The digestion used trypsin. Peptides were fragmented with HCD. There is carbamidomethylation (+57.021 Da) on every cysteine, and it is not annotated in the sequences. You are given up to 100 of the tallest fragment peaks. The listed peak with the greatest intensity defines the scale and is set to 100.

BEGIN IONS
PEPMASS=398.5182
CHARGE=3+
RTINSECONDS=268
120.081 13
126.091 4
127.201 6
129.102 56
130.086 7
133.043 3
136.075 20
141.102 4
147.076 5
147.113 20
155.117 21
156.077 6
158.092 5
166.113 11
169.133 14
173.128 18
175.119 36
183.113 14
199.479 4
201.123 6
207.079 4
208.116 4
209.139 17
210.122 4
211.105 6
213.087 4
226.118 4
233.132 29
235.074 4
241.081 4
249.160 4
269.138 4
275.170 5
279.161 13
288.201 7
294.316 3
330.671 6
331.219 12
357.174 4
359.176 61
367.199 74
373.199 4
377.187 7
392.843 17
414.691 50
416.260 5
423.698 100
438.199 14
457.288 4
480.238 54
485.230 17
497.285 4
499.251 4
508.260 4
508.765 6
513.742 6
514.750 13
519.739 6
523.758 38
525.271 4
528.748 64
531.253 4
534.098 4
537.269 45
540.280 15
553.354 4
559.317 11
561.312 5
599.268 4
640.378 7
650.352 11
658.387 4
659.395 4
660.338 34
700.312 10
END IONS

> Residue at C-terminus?
Arginine [R].

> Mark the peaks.
175.119 (y1+), 331.219 (y2+), 166.113 (y2++), 279.161 (y4++), 359.176 (y5++), 423.698 (y6++), 480.238 (y7++), 523.758 (y8++), 235.074 (b2+), 158.092 (y1-NH3+), 700.312 (y5-NH3+), 414.691 (y6-H2O++), 514.750 (y8-H2O++), 207.079 (a2+), 377.187 (prec-CH4SO+++), 392.843 (prec-NH3+++), 133.043 (Imm-C(cam))

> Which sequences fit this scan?
  M(+15.99)SIECPERR | 98%

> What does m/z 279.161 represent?
The identity of the m/z 279.161 peak is y4++: the last 4 residues (PERR), charge 2+.

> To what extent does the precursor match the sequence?
Calculated m/z: 398.5182; error: -0.1 ppm.

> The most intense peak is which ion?
It is y6++ at m/z 423.698: the last 6 residues (ECPERR), charge 2+.